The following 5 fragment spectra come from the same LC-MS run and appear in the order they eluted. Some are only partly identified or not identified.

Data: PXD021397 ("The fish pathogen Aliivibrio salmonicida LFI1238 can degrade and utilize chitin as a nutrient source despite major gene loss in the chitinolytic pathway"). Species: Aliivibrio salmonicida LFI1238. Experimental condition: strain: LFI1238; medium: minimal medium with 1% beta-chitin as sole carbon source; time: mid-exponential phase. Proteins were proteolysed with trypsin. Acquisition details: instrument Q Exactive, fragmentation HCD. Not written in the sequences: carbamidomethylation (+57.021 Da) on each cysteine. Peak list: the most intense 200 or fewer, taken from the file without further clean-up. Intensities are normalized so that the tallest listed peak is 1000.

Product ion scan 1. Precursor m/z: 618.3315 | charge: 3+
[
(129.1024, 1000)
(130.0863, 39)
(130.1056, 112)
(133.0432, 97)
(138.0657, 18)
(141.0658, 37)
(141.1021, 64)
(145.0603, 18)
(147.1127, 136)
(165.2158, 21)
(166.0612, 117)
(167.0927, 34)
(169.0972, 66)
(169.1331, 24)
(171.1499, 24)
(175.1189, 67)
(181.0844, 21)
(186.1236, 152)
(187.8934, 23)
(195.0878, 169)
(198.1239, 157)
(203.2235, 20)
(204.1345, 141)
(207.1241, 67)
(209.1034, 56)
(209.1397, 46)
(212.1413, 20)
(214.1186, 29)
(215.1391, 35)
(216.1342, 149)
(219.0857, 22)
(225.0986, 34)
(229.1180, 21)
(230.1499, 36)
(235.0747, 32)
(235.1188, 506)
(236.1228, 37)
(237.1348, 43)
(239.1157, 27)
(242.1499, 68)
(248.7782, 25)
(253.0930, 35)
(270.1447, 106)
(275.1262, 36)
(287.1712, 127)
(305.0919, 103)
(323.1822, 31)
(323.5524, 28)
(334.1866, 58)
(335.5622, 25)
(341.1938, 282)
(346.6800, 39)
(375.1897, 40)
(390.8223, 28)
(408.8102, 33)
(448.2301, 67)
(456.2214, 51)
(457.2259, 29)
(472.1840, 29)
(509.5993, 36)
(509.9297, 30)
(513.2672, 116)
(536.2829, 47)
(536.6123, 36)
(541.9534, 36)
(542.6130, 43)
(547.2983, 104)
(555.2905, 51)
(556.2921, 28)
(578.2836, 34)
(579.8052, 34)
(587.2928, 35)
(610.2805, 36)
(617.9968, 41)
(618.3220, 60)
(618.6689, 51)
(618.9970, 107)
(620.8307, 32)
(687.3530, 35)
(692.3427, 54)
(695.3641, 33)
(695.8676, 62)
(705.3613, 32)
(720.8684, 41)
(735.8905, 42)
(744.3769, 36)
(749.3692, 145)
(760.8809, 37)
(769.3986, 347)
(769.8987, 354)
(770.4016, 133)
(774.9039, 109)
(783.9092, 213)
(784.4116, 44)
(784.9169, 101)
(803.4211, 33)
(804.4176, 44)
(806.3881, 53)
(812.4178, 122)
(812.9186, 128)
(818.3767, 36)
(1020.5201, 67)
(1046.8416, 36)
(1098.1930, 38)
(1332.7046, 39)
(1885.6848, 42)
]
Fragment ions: -
What it could be: not identified

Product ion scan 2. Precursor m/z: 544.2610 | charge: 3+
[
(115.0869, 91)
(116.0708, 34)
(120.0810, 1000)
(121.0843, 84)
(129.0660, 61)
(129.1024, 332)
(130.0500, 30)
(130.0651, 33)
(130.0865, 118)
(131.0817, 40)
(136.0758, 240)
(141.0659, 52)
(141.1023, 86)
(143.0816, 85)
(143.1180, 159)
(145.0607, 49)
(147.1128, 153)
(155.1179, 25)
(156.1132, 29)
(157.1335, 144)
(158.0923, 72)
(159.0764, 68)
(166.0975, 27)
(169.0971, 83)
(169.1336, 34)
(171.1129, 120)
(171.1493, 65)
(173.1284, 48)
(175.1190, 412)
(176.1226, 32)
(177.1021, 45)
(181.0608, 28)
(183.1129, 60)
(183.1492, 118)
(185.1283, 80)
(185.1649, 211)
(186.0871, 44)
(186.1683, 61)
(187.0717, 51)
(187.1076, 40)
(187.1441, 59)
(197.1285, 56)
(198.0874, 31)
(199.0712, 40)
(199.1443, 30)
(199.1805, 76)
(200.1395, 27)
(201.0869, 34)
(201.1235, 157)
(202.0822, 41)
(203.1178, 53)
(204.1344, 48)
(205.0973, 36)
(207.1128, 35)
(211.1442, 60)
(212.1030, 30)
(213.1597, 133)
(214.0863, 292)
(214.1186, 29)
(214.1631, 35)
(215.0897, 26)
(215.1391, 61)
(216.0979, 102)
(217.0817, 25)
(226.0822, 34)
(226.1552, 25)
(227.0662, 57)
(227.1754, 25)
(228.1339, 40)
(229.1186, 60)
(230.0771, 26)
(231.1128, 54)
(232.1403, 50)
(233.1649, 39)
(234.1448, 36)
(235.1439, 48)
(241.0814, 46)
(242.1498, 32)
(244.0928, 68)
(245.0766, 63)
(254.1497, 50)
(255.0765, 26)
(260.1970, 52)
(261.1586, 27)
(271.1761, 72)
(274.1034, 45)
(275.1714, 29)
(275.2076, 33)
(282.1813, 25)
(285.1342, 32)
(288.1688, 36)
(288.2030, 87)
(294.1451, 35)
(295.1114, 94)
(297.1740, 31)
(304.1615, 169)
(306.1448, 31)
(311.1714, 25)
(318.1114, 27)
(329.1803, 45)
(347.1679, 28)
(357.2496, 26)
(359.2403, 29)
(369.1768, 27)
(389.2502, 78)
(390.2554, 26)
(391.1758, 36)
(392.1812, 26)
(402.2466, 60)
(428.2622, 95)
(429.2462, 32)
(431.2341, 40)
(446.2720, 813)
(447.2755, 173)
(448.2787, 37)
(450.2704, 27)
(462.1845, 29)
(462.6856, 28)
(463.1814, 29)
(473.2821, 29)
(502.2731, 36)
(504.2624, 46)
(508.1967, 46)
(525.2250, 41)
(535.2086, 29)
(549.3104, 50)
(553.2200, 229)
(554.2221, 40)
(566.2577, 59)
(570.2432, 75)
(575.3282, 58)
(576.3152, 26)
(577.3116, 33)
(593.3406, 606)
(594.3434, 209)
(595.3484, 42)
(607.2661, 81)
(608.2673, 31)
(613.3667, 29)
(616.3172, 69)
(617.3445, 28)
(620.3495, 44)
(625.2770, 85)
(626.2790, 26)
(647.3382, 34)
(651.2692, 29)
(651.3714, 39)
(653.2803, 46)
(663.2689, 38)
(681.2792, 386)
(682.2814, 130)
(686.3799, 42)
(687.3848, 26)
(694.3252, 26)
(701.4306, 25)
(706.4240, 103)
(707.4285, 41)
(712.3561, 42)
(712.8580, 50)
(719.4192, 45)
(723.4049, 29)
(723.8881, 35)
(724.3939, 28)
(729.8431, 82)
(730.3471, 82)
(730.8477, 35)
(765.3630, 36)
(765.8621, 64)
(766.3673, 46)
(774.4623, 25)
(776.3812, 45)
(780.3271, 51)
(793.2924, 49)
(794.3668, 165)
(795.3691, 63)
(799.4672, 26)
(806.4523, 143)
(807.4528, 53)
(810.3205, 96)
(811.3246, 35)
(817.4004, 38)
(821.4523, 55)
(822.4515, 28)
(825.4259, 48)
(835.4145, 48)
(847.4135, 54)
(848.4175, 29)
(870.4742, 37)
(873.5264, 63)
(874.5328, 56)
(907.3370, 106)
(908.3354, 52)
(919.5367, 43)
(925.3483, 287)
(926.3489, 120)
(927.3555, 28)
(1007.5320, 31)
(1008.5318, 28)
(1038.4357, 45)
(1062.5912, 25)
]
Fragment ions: -
What it could be: no confident match

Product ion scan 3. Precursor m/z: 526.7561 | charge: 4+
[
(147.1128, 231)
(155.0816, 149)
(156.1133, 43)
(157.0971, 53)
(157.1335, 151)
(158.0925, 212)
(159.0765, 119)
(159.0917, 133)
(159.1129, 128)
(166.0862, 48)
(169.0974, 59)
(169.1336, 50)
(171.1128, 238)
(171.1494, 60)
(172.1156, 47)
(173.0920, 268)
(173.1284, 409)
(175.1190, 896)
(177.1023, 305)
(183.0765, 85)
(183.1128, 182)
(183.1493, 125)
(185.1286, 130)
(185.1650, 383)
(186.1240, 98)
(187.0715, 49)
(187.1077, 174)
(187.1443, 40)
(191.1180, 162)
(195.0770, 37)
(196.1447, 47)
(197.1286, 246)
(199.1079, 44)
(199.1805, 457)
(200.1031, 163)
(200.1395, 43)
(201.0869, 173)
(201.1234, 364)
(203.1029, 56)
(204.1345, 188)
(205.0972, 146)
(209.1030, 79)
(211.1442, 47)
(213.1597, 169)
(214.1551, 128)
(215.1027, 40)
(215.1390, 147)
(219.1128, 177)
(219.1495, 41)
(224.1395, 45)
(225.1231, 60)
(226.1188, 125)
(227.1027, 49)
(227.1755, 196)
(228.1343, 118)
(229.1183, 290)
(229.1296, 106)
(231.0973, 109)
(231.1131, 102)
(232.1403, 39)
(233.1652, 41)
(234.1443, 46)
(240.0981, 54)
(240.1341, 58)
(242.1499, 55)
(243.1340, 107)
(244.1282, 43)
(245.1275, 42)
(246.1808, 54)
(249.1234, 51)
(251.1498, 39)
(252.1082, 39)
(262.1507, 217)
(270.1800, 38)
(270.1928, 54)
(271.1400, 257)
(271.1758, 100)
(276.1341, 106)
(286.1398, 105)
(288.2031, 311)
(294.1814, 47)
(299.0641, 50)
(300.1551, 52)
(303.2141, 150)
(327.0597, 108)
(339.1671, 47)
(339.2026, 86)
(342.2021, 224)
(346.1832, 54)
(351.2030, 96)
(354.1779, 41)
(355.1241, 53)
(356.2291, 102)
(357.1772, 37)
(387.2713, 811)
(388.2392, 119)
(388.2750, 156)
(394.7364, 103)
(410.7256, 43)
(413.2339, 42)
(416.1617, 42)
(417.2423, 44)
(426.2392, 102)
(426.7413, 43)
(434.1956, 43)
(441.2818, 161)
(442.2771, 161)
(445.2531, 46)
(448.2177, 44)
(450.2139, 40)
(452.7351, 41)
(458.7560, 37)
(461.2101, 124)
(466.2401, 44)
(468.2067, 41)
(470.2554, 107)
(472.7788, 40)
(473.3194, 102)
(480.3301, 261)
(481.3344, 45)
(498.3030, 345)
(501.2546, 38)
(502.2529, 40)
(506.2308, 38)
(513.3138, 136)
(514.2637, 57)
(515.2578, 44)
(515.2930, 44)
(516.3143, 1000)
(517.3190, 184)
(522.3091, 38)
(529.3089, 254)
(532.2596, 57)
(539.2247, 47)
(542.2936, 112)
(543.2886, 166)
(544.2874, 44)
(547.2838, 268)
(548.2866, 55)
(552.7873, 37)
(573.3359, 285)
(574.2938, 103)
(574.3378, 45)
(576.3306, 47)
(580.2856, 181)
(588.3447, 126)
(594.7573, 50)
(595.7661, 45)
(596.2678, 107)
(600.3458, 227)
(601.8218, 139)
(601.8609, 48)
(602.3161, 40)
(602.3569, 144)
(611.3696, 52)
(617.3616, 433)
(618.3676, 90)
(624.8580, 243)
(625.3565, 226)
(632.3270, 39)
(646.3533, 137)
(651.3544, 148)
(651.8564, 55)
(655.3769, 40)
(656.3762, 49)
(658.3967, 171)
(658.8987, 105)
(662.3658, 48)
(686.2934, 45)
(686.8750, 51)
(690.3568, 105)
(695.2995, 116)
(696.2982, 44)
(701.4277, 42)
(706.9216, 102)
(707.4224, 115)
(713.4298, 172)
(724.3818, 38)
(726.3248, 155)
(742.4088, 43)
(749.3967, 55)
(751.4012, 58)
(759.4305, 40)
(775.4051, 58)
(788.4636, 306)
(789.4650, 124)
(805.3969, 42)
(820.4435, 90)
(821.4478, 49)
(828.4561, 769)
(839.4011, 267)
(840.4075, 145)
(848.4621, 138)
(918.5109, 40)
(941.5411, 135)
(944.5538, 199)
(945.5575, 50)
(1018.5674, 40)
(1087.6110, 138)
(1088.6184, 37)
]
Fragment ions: -
What it could be: no peptide assigned

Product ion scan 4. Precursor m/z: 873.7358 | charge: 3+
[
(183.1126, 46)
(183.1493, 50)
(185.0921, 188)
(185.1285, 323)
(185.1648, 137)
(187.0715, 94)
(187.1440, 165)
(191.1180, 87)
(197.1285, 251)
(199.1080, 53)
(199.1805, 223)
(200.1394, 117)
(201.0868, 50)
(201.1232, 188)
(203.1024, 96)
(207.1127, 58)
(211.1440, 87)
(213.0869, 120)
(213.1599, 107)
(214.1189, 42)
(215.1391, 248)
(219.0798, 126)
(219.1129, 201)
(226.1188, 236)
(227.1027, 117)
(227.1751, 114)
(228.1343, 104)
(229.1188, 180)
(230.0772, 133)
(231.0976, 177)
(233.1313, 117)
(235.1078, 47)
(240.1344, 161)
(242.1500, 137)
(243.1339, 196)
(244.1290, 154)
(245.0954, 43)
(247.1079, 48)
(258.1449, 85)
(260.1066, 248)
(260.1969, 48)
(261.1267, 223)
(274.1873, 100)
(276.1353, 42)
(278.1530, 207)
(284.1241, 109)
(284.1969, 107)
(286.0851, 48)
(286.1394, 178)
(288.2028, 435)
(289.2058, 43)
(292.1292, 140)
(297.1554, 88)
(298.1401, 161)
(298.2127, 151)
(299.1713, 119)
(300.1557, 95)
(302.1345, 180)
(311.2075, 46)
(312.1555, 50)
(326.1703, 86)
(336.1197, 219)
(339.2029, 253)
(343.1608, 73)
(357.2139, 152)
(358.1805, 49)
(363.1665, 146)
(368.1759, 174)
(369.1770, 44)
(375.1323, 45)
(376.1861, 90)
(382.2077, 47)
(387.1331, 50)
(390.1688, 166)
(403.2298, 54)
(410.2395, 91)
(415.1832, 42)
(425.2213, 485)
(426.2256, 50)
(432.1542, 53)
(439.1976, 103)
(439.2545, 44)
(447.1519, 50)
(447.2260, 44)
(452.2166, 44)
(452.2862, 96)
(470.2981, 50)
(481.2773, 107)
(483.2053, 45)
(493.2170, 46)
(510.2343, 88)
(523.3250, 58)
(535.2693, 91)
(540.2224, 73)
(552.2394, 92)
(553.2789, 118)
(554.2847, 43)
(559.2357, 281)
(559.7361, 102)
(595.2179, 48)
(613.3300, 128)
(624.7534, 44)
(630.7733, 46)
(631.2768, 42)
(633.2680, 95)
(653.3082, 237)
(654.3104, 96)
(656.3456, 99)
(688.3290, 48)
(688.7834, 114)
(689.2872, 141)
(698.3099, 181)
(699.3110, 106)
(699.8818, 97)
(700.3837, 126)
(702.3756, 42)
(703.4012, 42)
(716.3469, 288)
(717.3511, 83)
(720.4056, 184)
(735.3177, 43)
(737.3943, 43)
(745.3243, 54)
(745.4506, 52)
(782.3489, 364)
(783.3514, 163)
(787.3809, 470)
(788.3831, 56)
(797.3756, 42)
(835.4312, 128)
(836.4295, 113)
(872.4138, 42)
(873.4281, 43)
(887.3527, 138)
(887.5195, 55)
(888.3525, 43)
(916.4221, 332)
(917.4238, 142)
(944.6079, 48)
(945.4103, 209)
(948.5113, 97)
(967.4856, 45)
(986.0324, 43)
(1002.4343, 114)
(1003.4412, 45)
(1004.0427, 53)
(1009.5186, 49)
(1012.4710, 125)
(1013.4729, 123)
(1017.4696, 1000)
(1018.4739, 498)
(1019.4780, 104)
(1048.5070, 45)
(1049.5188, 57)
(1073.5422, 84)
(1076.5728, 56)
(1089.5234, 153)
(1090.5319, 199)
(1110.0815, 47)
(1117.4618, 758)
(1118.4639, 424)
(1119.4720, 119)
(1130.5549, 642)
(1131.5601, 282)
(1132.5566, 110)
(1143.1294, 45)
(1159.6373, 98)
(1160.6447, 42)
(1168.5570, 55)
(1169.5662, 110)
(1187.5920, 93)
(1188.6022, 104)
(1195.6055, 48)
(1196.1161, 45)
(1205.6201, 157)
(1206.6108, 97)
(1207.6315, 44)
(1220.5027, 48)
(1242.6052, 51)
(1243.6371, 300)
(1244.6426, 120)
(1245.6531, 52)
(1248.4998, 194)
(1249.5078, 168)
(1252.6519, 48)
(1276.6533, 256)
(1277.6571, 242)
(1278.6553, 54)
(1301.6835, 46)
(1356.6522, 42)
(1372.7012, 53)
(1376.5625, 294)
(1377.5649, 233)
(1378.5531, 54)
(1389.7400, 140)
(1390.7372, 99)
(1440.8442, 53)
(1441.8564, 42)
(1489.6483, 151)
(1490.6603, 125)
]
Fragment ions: -
What it could be: unknown

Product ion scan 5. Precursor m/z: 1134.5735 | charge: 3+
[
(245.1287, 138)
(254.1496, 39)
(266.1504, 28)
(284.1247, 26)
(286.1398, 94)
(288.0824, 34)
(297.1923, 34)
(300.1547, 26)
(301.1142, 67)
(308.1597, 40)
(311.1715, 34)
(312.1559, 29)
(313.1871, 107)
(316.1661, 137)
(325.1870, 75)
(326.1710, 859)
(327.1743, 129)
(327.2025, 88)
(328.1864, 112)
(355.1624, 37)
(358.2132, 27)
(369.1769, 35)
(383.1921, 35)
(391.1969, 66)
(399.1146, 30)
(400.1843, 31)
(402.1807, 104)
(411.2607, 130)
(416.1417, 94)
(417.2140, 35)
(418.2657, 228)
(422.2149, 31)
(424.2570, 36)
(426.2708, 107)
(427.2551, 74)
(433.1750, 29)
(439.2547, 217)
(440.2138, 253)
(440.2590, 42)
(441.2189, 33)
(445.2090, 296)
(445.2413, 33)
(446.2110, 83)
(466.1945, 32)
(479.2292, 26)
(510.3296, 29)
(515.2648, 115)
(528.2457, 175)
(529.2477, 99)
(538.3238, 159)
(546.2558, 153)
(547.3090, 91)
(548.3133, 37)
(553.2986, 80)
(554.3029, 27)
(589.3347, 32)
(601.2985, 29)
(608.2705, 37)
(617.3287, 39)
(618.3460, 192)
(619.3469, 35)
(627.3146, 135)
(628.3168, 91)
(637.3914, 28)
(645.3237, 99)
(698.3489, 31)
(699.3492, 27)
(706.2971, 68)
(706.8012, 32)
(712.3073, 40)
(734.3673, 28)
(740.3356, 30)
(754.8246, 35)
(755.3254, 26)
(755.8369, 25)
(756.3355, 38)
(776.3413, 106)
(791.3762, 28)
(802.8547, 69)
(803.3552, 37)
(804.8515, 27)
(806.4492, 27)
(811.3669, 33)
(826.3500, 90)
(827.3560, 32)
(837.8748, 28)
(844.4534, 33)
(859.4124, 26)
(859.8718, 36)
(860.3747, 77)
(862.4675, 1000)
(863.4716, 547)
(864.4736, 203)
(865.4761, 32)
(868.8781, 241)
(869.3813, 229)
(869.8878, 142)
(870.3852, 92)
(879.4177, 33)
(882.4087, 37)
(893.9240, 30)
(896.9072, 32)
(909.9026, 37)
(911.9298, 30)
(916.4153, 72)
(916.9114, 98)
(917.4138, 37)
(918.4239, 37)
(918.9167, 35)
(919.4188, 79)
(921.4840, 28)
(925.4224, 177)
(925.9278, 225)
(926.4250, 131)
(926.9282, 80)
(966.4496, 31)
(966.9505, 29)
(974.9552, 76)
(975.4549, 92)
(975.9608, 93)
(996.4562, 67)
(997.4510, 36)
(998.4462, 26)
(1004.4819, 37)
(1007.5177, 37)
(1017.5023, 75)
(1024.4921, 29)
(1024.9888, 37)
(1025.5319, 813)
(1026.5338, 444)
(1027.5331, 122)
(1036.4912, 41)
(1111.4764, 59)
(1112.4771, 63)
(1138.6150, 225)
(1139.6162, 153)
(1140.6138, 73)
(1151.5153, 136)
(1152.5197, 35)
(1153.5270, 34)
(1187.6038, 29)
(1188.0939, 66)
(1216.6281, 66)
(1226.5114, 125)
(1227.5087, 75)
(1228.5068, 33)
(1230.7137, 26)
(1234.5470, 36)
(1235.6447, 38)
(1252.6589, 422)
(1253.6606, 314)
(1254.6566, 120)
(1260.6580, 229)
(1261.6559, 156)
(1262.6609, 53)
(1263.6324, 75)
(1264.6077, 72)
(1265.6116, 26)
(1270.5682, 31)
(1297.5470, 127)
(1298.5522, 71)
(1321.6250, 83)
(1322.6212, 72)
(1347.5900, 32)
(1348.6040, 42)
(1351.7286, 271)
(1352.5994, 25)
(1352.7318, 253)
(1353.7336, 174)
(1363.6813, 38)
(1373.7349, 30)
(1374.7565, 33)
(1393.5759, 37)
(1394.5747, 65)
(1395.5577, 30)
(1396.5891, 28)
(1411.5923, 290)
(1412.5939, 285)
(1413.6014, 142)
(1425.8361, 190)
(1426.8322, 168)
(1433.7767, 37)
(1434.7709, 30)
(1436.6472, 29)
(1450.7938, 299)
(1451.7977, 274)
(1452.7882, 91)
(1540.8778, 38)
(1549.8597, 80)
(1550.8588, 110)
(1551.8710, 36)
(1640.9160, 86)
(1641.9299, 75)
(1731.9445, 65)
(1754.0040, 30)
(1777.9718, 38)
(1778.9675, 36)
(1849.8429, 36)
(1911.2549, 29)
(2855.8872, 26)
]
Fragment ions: -
What it could be: not identified